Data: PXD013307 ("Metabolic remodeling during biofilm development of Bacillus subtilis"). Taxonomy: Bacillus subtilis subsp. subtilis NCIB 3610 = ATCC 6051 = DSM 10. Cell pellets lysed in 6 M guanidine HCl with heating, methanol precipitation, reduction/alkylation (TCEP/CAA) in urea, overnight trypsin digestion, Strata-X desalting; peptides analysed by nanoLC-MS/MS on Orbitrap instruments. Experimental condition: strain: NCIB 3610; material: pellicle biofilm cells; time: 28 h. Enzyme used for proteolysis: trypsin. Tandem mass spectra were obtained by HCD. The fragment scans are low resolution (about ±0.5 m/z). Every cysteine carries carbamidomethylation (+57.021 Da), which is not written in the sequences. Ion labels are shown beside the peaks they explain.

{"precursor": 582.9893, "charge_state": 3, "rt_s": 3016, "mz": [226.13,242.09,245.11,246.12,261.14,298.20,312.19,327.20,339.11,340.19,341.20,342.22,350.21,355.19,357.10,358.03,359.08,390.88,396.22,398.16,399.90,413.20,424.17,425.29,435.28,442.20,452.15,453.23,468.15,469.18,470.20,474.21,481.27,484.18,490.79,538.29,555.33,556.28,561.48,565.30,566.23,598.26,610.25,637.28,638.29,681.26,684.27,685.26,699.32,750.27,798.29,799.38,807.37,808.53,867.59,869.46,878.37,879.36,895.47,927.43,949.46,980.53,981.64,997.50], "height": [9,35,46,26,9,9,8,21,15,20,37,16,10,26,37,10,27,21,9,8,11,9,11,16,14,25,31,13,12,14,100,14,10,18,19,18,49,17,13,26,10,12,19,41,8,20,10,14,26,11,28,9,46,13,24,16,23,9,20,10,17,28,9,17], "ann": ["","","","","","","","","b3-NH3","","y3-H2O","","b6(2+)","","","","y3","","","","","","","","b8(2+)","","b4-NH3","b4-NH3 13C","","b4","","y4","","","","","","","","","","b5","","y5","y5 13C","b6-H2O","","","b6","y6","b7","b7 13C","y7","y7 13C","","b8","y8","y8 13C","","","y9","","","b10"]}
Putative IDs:
#1 RAQLETVAAGLYDALR [0.99]
Molecular formula: C76H127N23O24
Monoisotopic mass: 1745.9424 Da
Precursor mass error: +2.1 ppm
Explained intensity: 37%
Bonds covered: 10 of 15
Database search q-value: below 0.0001
Protein match: Threonylcarbamoyl-AMP synthase (ywlC, P39153)
Residues: 293-308